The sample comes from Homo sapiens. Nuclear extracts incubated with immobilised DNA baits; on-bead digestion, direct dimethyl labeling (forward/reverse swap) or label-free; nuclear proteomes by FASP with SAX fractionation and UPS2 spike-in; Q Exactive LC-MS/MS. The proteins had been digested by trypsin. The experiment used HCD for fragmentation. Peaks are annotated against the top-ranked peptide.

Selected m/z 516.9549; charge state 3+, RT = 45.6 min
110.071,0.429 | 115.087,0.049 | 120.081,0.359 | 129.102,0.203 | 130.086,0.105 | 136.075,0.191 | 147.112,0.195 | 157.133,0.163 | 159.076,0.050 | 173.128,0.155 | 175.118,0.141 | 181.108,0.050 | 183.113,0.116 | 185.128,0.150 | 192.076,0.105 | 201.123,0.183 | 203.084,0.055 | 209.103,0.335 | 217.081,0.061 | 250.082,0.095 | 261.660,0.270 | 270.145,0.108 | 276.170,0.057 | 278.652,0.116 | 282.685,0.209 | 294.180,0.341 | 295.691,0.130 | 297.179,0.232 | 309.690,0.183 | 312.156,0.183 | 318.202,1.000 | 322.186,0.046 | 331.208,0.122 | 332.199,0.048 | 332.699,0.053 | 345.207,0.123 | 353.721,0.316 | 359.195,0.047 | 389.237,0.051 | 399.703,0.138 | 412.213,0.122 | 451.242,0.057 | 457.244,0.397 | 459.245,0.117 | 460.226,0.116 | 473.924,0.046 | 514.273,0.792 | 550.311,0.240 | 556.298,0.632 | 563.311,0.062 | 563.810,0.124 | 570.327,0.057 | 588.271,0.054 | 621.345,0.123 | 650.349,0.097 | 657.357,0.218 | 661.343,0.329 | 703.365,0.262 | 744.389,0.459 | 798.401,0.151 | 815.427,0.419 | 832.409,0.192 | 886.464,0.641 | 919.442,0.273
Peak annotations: 147.11 is y1 +K; 294.18 is y2 +F; 457.24 is y3 +Y; 570.33 is y4 +I; 657.36 is y5 +S; 744.39 is y6 +S; 815.43 is y7 +A; 886.46 is y8 +A; 209.10 is b2 +AH; 451.24 is b4 +KN; 550.31 is b5 +V; 332.20 is b6(2+) +L; 129.10 is y1-18; 130.09 is y1-17; 276.17 is y2-18; 798.40 is y7-17; 399.70 is y7-17(2+); 181.11 is a2; 110.07 is imm. H; 120.08 is imm. F; 136.08 is imm. Y
Candidate: AHKNVLAASSIYFK
Assignment confidence: confident
Could also be: none close
PTMs: none; Matched intensity: 39%; Bonds covered: 11 of 13; Protein match: Hypermethylated in cancer 2 protein (HIC2, Q96JB3); Position in protein: 59-72; Organism: Homo sapiens; Order taken from the database: A1-H2, K3-N4